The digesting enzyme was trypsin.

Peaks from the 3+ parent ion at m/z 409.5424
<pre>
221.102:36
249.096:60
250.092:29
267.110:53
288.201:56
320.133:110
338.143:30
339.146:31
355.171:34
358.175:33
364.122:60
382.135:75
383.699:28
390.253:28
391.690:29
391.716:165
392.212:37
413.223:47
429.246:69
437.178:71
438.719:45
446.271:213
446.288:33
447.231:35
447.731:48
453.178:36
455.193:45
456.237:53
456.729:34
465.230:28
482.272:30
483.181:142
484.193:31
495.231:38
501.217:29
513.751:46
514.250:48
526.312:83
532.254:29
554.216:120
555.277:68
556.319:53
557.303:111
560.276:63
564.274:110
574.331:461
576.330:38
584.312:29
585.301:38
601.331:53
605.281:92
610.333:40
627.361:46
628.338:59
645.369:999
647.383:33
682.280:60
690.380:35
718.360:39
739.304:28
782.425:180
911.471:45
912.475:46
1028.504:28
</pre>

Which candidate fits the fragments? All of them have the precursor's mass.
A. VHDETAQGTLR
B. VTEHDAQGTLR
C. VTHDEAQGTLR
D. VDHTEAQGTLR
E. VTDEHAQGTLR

Select E (VTDEHAQGTLR).

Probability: 0.99
Peak assignments: {"249.096": "internal EH-18", "267.110": "internal EH", "288.201": "y2", "320.133": "internal EHA-18", "338.143": "internal EHA", "364.122": "internal DEH-18", "382.135": "internal DEH", "391.716": "y7^2", "429.246": "y4-17", "446.271": "y4", "447.231": "y8-18^2", "456.237": "y8^2", "483.181": "internal TDEH", "513.751": "y9^2", "514.250": "y9^2 13C", "555.277": "y10-18^2", "556.319": "y5-18", "557.303": "y5-17", "564.274": "y10^2", "574.331": "y5", "627.361": "y6-18", "628.338": "y6-17", "645.369": "y6", "782.425": "y7", "911.471": "y8", "912.475": "y8 13C"}